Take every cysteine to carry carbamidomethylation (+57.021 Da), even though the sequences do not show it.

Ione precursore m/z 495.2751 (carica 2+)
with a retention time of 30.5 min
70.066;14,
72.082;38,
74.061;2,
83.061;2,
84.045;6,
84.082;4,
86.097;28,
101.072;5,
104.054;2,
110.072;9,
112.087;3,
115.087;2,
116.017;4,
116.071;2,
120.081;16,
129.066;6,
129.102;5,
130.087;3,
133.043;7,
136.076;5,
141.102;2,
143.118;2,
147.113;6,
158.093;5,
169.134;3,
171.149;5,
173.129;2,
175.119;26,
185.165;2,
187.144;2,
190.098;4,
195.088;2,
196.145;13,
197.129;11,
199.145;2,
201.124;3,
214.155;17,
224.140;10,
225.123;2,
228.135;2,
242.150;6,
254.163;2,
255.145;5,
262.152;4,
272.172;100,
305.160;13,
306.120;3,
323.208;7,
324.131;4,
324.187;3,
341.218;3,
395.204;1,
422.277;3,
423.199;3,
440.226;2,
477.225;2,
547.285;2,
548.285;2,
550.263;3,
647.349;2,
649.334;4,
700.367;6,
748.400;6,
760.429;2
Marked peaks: 272.172: y2; 72.082: immonium V; 86.097: immonium L/I; 175.119: y1; 214.155: a2; 70.066: immonium P; 224.140: b2-H2O; 323.208: b3-H2O; 748.400: y6; 242.150: b2; 84.045: immonium Q-NH3; 700.367: b6-H2O; 101.072: a1; 255.145: y2-NH3; 136.076: immonium Y; 171.149: internal-VV-CO; 158.093: y1-NH3; 649.334: y5; 550.263: y4; 112.087: immonium R-NH3; 341.218: b3; 422.277: b4-H2O; 254.163: y2-H2O; 199.145: internal-VV; 225.123: b2-NH3
Proposed sequence: QIVVYDPR (confidence 0.99)
Theoretical neutral mass: 988.5342 Da; Cleavages seen: 5 of 7; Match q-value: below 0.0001; Observed mass: 988.536 Da; Residues the ladder does not order: Q1-I2, Y5-D6

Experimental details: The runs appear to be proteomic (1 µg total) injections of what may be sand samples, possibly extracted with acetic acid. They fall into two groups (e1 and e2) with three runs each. Peptides were produced with trypsin as the protease. The peptide ions were fragmented by HCD.